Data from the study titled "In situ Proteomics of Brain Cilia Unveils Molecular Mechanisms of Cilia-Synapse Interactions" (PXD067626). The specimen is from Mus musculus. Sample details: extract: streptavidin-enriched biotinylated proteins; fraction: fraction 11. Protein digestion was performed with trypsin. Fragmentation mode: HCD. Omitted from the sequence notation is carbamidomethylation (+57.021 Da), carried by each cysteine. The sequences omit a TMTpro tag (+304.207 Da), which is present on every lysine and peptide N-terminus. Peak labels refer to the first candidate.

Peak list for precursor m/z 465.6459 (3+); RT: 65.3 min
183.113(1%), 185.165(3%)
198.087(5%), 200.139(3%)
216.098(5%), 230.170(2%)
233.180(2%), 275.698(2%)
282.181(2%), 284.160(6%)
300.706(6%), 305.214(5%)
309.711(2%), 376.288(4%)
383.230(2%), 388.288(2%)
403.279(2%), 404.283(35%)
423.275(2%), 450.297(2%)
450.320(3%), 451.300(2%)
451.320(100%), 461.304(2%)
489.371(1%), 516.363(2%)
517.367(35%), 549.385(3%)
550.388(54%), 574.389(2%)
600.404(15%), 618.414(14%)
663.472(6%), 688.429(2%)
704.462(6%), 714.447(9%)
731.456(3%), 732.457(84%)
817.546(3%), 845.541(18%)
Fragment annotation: 451.320 is y1+ +K, 550.388 is y2+ +V, 275.698 is y2++, 663.472 is y3+ +L, 404.283 is b1+ +V, 517.367 is b2+ +I, 618.414 is b3+ +T, 732.457 is b4+ +N, 845.541 is b5+ +L, 600.404 is b3-H2O+, 714.447 is b4-H2O+, 376.288 is a1+, 489.371 is a2+, 704.462 is a4+, 817.546 is a5+, 198.087 is int TN-H2O, 216.098 is int TN, 305.214 is tag ion
Best hit: VITNLVK
P(correct): 0.98
Could also be: none close
Modifications: only the fixed ones
Monoisotopic mass: 1393.9154 Da
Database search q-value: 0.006
Protein match: Ubiquitin-protein ligase E3C (Ube3c, Q80U95)
Residues: 604-610
Organism: Mus musculus